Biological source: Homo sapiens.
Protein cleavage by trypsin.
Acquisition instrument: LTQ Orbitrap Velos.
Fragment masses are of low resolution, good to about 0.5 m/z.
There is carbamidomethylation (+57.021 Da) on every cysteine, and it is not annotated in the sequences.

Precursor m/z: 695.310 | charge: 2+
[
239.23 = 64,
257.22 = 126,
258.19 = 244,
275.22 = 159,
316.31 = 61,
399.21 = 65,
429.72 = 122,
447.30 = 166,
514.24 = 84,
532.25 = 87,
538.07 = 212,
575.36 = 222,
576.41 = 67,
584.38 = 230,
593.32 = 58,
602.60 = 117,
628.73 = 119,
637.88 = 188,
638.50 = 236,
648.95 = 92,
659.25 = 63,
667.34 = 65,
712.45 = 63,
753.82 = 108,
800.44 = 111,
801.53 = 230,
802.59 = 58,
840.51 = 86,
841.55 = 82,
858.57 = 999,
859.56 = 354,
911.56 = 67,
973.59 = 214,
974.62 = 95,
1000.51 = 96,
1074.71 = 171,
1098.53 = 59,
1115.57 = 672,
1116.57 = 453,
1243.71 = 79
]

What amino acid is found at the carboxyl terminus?
Residue: lysine (K).

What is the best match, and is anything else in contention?
DAETDGPEKGDQK
P(correct): 0.99

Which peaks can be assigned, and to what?
y2 at 275.22, y4 at 447.30, y5 at 575.36, y7 at 801.53, y8 at 858.57, y8^2 at 429.72, y9 at 973.59, y10 at 1074.71, y10^2 at 538.07, y11^2 at 602.60, y12^2 at 637.88, b3 at 316.31, b5 at 532.25, b10 at 1000.51, b11 at 1115.57, b12 at 1243.71, y2-18 at 257.22, y2-17 at 258.19, y8-18 at 840.51, y11-18^2 at 593.32, b4-18 at 399.21, b5-18 at 514.24, b11-17 at 1098.53, y5 iso1 at 576.41, y7 iso1 at 802.59, y8 iso1 at 859.56, y9 iso1 at 974.62, b11 iso1 at 1116.57

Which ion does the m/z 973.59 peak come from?
It is y9 at m/z 973.59: the last 9 residues (DGPEKGDQK), charge 1+.

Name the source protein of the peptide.
Pumilio homolog 2 (PUM2, Q8TB72), residues 120 to 132.

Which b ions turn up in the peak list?
b3, b5, b10, b11 and b12.

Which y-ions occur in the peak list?
y2, y4, y5, y7, y8, y9, y10, y11 and y12.